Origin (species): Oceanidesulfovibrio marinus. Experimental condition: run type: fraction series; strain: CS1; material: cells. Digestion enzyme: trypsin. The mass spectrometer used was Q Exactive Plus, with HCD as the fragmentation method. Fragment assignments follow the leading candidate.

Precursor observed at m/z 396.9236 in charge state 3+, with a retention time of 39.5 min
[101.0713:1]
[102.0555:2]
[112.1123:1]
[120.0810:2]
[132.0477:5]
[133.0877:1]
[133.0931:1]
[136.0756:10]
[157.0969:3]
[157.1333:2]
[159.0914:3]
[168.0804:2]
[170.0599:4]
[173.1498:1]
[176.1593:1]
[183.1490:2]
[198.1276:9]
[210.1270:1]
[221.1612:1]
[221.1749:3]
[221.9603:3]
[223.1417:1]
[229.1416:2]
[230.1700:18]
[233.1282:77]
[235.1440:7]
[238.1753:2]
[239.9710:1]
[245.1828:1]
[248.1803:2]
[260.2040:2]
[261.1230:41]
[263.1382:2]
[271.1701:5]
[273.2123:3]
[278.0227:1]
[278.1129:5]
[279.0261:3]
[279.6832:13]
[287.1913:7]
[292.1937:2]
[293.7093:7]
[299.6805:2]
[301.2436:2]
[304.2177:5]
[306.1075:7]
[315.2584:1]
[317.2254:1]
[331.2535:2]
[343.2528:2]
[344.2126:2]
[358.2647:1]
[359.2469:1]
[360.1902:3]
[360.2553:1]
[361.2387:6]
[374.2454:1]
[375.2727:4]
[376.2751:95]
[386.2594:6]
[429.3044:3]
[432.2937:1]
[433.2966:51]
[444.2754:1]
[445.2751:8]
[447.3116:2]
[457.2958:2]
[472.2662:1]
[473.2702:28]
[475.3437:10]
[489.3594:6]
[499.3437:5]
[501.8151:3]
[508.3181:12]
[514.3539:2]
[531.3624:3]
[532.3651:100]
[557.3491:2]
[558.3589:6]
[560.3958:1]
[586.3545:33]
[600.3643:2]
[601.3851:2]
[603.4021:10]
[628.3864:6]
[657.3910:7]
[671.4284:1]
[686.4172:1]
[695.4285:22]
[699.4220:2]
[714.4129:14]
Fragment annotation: internal-GV = 157.0969, immonium W = 159.0914, cleaved tag = 230.1700, y2(2+) = 238.1753, b1 = 287.1913, y1-18 = 358.2647, y1-17 = 359.2469, y1 = 376.2751, a2 = 445.2751, b2 = 473.2702, y2 = 475.3437, y3-18 = 514.3539, y3 = 532.3651, a3 = 558.3589, b3 = 586.3545, y4 = 603.4021, b4 = 657.3910, a5 = 686.4172, b5 = 714.4129
Likeliest peptide: [TMT6plex]-GWLAGVK[TMT6plex] - 0.99
Elemental formula: C51[13C]8H95N11[15N]2O12 | Monoisotopic mass: 1187.7432 Da | Matched intensity: 46% | Bond coverage: 6 of 6 | Measured neutral mass: 1187.749 Da | Order not shown by the fragments: none